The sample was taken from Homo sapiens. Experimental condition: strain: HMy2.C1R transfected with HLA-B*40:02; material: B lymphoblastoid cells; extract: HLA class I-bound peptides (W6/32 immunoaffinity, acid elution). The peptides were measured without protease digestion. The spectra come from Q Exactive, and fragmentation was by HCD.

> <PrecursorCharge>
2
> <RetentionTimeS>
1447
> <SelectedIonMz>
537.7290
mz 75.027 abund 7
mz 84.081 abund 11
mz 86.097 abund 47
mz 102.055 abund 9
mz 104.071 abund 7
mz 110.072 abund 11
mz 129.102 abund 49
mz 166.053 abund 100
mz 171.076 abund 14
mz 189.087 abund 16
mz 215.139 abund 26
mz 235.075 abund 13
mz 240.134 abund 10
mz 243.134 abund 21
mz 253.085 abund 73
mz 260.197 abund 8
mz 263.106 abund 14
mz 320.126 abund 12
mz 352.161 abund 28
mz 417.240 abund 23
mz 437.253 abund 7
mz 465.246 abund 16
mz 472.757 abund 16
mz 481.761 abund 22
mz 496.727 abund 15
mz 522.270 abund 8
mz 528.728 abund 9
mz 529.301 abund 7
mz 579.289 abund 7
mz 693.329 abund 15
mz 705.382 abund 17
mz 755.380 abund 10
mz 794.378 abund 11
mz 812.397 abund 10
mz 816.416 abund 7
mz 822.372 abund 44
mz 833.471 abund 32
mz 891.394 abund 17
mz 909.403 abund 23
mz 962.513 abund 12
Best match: VDHLGGGGESM[Oxidation]
How sure: 99%
Molecular formula: C42H67N13O18S | Error: -1.2 ppm | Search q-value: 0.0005 | Measured neutral mass: 1073.443 Da | Order not shown by the fragments: V1-H3
Peaks accounted for: 166.053 [y1], 253.085 [y2], 86.097 [imm L/I], 822.372 [b9], 352.161 [b3], 909.403 [b10], 891.394 [b10-H2O], 189.087 [y2-CH4SO], 465.246 [b4], 693.329 [b8], 235.075 [y2-H2O], 794.378 [a9], 110.072 [imm H], 102.055 [imm E], 528.728 [p-H2O++], 522.270 [b5], 437.253 [a4], 579.289 [b6]